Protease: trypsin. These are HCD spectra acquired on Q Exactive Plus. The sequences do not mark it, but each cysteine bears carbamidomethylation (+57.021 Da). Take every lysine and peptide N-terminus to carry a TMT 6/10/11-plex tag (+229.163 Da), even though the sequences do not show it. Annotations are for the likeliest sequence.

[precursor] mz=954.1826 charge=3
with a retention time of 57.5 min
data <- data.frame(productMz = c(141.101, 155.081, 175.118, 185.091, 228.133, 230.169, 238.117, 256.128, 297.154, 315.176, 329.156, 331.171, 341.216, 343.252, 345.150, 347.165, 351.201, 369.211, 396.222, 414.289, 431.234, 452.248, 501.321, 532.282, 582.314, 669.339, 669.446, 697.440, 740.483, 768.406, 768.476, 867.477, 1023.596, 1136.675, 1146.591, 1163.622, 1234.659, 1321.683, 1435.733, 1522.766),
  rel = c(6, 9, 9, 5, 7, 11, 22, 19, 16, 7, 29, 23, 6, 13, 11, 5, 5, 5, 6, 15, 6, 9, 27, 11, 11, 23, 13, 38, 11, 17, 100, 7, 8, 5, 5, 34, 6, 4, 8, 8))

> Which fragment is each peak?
[(155.08, "int. PG"), (175.12, "y1"), (185.09, "int. SP"), (228.13, "int. QV"), (230.17, "intact tag"), (238.12, "int. ASP-18"), (256.13, "int. ASP"), (297.15, "int. PAQ"), (343.25, "b1"), (369.21, "int. PGTL"), (396.22, "int. PAQV"), (414.29, "b2"), (431.23, "y3"), (501.32, "b3"), (532.28, "y4"), (582.31, "y10^2"), (669.34, "y5"), (669.45, "a5"), (697.44, "b5"), (740.48, "a6"), (768.41, "y6"), (768.48, "b6"), (867.48, "y7"), (1023.60, "b9"), (1136.68, "b10"), (1146.59, "y10-17"), (1163.62, "y10"), (1234.66, "y11"), (1321.68, "y12"), (1435.73, "y14"), (1522.77, "y15")]

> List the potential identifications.
  LASPVAPGTLTTSGGSAPAQVVHTQQR - very high

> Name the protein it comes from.
E1A-binding protein p400 (Ep400, Q8CHI8), residues 2584 to 2610.

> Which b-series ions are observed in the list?
b1, b2, b3, b5, b6, b9 and b10.

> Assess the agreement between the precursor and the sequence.
Since the calculated m/z is 954.1875, the error works out to -5.1 ppm.